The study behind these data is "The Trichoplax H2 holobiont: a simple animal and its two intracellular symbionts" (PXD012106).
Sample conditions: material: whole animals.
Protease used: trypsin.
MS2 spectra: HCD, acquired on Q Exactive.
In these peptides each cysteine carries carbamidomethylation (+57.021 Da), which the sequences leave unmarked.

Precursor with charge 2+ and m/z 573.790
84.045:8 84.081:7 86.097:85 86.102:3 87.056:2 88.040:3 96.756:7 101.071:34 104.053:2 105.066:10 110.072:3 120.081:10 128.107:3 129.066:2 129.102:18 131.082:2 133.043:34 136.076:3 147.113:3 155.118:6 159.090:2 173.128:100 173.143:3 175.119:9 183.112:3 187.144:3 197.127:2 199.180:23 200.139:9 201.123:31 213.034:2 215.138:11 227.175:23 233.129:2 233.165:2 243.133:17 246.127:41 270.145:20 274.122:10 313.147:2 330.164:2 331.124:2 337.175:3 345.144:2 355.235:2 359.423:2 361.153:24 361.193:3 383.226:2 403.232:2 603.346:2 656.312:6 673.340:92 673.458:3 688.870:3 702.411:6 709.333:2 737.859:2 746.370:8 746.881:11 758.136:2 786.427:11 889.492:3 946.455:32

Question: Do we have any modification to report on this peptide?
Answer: Negative.

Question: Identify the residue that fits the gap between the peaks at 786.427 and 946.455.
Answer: For a gap of 160.028, the match is cysteine (C) with carbamidomethylation, with residue mass 160.031.

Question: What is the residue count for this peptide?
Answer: It has 9 residues.

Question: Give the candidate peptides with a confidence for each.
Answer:
1. TVCIPNTWR [99%]

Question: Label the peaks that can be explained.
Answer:
173.13: a2
673.34: y5
86.10: Imm-L/I
246.13: internal CI-CO
133.04: Imm-C(cam)
946.46: y7
201.12: b2
361.15: b3
786.43: y6
274.12: internal CI
175.12: y1
656.31: y5-NH3
337.18: y5²⁺
183.11: b2-H2O
361.19: y2
87.06: Imm-N
159.09: Imm-W

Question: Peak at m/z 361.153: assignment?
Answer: m/z 361.153, ion b3, the first 3 residues (TVC), charge 1+.

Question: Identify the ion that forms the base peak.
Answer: The peak at m/z 173.128 comes from a2, that is, the first 2 residues (TV), charge 1+, minus CO.

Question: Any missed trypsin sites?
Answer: Zero.